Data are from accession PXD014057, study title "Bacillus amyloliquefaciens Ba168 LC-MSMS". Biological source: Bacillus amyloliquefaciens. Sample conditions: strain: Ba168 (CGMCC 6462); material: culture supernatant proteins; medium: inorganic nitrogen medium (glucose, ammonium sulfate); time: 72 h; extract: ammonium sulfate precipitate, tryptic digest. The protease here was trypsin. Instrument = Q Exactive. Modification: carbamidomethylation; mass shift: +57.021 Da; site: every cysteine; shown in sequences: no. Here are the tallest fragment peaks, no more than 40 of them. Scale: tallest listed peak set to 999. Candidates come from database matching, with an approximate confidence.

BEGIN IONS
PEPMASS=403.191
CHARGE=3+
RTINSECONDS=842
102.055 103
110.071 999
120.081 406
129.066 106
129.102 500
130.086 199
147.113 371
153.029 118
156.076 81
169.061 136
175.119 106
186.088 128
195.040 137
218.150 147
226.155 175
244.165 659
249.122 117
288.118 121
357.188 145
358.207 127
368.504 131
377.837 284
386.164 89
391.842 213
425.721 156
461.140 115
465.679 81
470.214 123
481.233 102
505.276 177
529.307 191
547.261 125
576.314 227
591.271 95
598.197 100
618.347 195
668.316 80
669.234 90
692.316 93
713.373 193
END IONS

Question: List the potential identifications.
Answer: NGGEHHAFNPK (0.99)

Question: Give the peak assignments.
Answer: E immonium (102.055) | H immonium (110.071) | F immonium (120.081) | y1-H2O (129.102) | y1-NH3 (130.086) | y1 (147.113) | y2-H2O (226.155) | y2 (244.165) | y6++ (357.188) | y3 (358.207) | y7++ (425.721) | internal-HAFN (470.214) | y8-H2O++ (481.233) | y4 (505.276) | y10++ (547.261) | y5 (576.314) | y6 (713.373)

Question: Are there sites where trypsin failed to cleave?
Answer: Missed cleavages: none.

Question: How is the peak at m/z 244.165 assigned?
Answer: The peak at m/z 244.165 comes from y2, that is, the last 2 residues (PK), charge 1+.

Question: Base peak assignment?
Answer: At m/z 110.071 the ion is H immonium, which denotes the immonium ion of histidine.